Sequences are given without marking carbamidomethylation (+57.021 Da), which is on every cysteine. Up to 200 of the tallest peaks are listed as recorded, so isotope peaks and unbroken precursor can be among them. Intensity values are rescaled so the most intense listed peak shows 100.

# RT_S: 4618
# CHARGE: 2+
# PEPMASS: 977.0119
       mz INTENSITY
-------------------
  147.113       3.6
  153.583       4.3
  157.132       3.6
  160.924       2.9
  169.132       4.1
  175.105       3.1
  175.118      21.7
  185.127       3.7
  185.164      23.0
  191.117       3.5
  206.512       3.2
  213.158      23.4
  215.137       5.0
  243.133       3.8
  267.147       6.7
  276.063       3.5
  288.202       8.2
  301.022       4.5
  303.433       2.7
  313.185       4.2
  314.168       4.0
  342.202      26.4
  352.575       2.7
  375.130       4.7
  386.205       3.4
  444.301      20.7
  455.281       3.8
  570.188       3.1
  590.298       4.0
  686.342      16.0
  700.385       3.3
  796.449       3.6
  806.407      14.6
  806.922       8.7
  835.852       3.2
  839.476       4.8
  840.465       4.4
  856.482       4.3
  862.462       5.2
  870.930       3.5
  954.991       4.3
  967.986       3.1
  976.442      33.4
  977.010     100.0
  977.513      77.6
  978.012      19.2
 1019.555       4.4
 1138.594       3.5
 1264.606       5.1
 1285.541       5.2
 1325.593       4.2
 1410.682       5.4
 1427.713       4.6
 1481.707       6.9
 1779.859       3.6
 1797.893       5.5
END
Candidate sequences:
1. VIEIAFTCYPVTDLRR	0.99
Precursor error: -5.0 ppm
Bonds covered: 9 of 15
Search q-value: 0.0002
Species: Nitrospira moscoviensis
Precursor neutral mass: 1952.009 Da
Order taken from the database: V1-I2, F6-T7, P10-D13, L14-R15
Fragment matches: 157.132: int(IA-CO); 175.118: y1+; 185.127: int(IA); 185.164: a2+; 213.158: b2+; 215.137: int(IE-CO); 243.133: int(IE); 314.168: int(EIA); 342.202: b3+; 444.301: y3+; 455.281: b4+; 590.298: y9++; 806.407: y13++; 839.476: y7-NH3+; 856.482: y7+; 870.930: y14++; 967.986: prec-H2O++; 977.010: prec++; 977.513: prec++ isotope; 978.012: prec++ 2nd isotope; 1019.555: y8+; 1410.682: y11-NH3+; 1427.713: y11+; 1481.707: y12-NH3+

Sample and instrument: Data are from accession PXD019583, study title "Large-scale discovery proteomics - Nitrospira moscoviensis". The biological source of the sample is Nitrospira moscoviensis. Experimental condition: run type: fraction series; strain: M-1; genome: NZ_CP011801.1; material: cells; medium: NOB mineral salts medium with nitrite; setting: membrane bioreactor, steady state; extract: soluble protein fraction, high pH reversed-phase fractionated; fraction: high pH fraction 6. Digestion of the proteins employed trypsin. The spectra were recorded on Q Exactive.